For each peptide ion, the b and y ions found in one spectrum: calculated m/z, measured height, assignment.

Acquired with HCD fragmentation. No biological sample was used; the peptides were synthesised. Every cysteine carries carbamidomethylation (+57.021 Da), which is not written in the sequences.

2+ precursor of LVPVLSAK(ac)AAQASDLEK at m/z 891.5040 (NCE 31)
1260.643; 1000 y12
310.213; 660 b3
932.468; 640 y9
1102.574; 520 y10
1373.727; 520 y13
785.428; 480 y15(2+)
861.431; 450 y8
1173.611; 340 y11
662.336; 220 y6
790.394; 180 y7
213.160; 170 b2
591.298; 170 y5
1569.848; 170 y15
147.113; 150 y1
276.155; 60 y2
389.239; 60 y3
687.367; 60 y13(2+)
409.281; 50 b4
587.309; 50 y11(2+)

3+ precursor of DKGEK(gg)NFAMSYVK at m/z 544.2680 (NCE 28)
698.354; 1000 y6
627.317; 940 y5
496.277; 310 y4
845.423; 290 y7
147.113; 170 y1
467.225; 170 b7(2+)
430.193; 160 b4
786.374; 140 b6
672.331; 130 b5
244.129; 120 b2
694.337; 110 y11(2+)
959.466; 100 y8
502.743; 90 b8(2+)
601.305; 90 y9(2+)
246.181; 80 y2
409.245; 80 y3
480.236; 80 y8(2+)
393.691; 70 b6(2+)
423.215; 70 y7(2+)
758.385; 70 y12(2+)
336.669; 60 b5(2+)
1004.480; 40 b8
314.162; 30 y5(2+)
568.264; 30 b9(2+)
933.442; 30 b7

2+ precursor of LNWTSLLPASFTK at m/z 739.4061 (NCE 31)
650.351; 1000 y6
963.551; 420 y9
228.134; 350 b2
1064.599; 340 y10
763.435; 290 y7
876.519; 160 y8
1250.678; 150 y11
482.261; 120 y4
414.214; 80 b3
395.229; 70 y3
248.160; 60 y2
147.113; 50 y1
515.261; 30 b4
553.298; 30 y5
715.377; 30 b6
602.293; 20 b5
1364.721; 10 y12

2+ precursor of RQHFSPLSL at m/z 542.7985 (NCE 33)
656.326; 1000 b5
377.193; 790 b6(2+)
328.667; 570 b5(2+)
219.134; 340 y2
866.463; 330 b7
569.294; 240 b4
422.226; 200 b3
433.735; 170 b7(2+)
429.271; 150 y4
132.102; 140 y1
477.251; 120 b8(2+)
953.495; 70 b8
285.151; 50 b4(2+)
516.303; 40 y5
110.071; 10 imm H
332.218; 10 y3

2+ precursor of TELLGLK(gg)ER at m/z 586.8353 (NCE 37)
716.405; 1000 y5
231.098; 860 b2
829.489; 570 y6
942.573; 400 y7
344.182; 180 b3
546.299; 140 y3
659.383; 120 y4
175.119; 100 y1
304.162; 60 y2
415.248; 30 y6(2+)
1071.616; 10 y8

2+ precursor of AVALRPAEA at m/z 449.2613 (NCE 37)
727.410; 1000 y7
171.113; 300 b2
656.373; 300 y6
387.187; 180 y4
543.289; 90 y5
242.150; 50 b3
511.335; 30 b5
826.478; 30 y8
219.098; 20 y2
290.135; 10 y3
808.468; 10 b8

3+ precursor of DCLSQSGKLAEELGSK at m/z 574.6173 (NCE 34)
667.352; 1000 y13(2+)
276.065; 770 b2
723.894; 670 y14(2+)
733.373; 450 y7
846.457; 360 y8
147.113; 350 y1
291.166; 270 y3
1118.605; 230 y11
559.806; 210 y11(2+)
404.250; 200 y4
533.293; 170 y5
623.836; 170 y12(2+)
662.336; 170 y6
1031.573; 140 y10
234.145; 120 y2
803.909; 90 y15(2+)
516.290; 80 y10(2+)
389.149; 70 b3
974.552; 60 y9
487.779; 30 y9(2+)
1246.664; 30 y12
476.181; 20 b4

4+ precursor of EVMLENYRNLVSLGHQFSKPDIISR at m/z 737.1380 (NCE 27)
906.478; 1000 y23(3+)
792.928; 586 y14(2+)
825.103; 552 y21(3+)
862.798; 517 y22(3+)
229.118; 276 b2
782.089; 207 y20(3+)
842.462; 207 y15(2+)
692.870; 190 y12(2+)
700.399; 190 y6
350.703; 155 y6(2+)
360.159; 103 b3
488.319; 86 y4
664.359; 86 y11(2+)
744.075; 86 y19(3+)
749.412; 86 y13(2+)
528.955; 52 y14(3+)
631.814; 52 b10(2+)
915.526; 52 y8
1062.594; 52 y9
175.119; 34 y1
443.242; 34 y11(3+)
473.243; 34 b4
575.271; 34 b9(2+)
595.830; 34 y10(2+)
689.720; 34 y18(3+)
820.078; 34 b21(3+)
939.501; 34 y24(3+)
956.026; 34 y17(2+)
1190.653; 34 y10
262.151; 17 y2
462.249; 17 y12(3+)
499.944; 17 y13(3+)
561.977; 17 y15(3+)
603.346; 17 y5
828.494; 17 y7
1123.573; 17 b19(2+)

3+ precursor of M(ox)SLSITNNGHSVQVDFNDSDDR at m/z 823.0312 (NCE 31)
235.075; 1000 b2
960.409; 840 y17(2+)
1060.467; 780 y19(2+)
348.159; 730 b3
868.343; 590 y7
983.370; 580 y8
1210.497; 540 y10
767.332; 480 y13(2+)
1396.598; 480 y12
175.119; 470 y1
1082.438; 470 y9
290.146; 390 y2
1016.951; 340 y18(2+)
492.205; 320 y4
721.275; 250 y6
1309.566; 240 y11
909.885; 230 y16(2+)
1117.009; 220 y20(2+)
435.191; 120 b4
852.864; 120 y15(2+)
795.843; 80 y14(2+)

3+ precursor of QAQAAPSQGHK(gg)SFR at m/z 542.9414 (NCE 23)
579.294; 1000 y9(2+)
650.331; 460 y11(2+)
614.813; 380 y10(2+)
714.361; 240 y12(2+)
200.103; 80 b2
749.879; 70 y13(2+)
328.162; 30 b3
530.768; 20 y8(2+)
845.438; 20 y6
399.199; 10 b4
409.219; 10 y3
423.222; 10 y6(2+)
470.236; 10 b5

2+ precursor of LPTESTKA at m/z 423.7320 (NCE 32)
367.190; 1000 y7(2+)
636.320; 560 y6
733.373; 370 y7
535.272; 200 y5
406.230; 170 y4
218.150; 150 y2
319.198; 90 y3
211.144; 70 b2
441.234; 20 b4
312.192; 10 b3

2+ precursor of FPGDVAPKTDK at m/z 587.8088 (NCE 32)
514.275; 1000 y10(2+)
588.335; 710 y5
930.489; 510 y9
659.372; 260 y6
758.441; 150 y7
147.113; 120 y1
873.468; 100 y8
245.128; 90 b2
363.187; 90 y3
1027.542; 90 y10
417.177; 80 b4
262.140; 50 y2
465.748; 40 y9(2+)
302.150; 30 b3
516.245; 30 b5
491.282; 20 y4
913.478; 20 b9

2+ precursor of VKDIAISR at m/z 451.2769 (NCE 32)
674.383; 1000 y6
401.743; 310 y7(2+)
559.356; 270 y5
446.272; 220 y4
228.171; 90 b2
343.198; 70 b3
175.119; 60 y1
802.478; 60 y7
375.235; 50 y3
262.151; 30 y2

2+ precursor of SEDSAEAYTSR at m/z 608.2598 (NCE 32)
999.438; 1000 y9
726.342; 790 y6
217.082; 700 b2
597.299; 670 y5
884.411; 520 y8
797.379; 480 y7
526.262; 390 y4
332.109; 330 b3
363.199; 220 y3
262.151; 90 y2
419.141; 80 b4
175.119; 70 y1
490.178; 40 b5
619.221; 30 b6
690.258; 10 b7